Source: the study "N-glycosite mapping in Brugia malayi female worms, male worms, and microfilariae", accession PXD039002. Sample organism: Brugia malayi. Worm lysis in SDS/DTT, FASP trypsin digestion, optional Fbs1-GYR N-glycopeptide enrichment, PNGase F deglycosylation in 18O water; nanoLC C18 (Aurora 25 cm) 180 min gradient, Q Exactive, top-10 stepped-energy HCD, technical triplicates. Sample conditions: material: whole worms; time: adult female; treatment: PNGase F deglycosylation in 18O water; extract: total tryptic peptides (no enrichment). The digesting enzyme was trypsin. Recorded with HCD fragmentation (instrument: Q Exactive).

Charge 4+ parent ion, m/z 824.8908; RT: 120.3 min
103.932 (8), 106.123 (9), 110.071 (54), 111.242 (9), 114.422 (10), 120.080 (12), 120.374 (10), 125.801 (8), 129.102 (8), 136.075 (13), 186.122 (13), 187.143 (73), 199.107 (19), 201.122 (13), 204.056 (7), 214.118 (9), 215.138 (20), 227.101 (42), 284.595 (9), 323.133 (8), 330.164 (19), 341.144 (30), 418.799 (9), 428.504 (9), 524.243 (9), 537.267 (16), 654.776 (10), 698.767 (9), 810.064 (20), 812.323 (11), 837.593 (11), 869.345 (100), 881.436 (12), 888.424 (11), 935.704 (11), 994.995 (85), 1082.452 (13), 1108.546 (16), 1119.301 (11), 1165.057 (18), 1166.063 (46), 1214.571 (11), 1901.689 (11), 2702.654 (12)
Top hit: TLDIDPAHC[+57.0215]IIHFLNLDPENVGC[+57.0215]N[+0.9840]GTTMK (fairly confident)
Modified residues: carbamidomethylation on C9, carbamidomethylation on C23 and deamidation on N24 | Formula: C141H222N38O47S3 | Explained intensity: 67% | Precursor neutral mass: 3295.534 Da | Order taken from the database: T1-L2, I4-D17, P18-E19, C23-N24, G25-K29
Fragment annotation: 869.35 [y8]; 995.00 [b17++]; 187.14 [a2]; 110.07 [Imm-H]; 227.10 [internal PE]; 341.14 [internal PEN]; 215.14 [b2]; 810.06 [b21+++]; 330.16 [b3]; 199.11 [internal PE-CO]; 1165.06 [b20++]; 537.27 [y5]; 186.12 [internal NV-CO]; 1082.45 [y10]; 120.08 [Imm-F]; 812.32 [y7]; 654.78 [y12++]; 214.12 [internal NV]; 323.13 [internal PEN-H2O]; 129.10 [y1-H2O]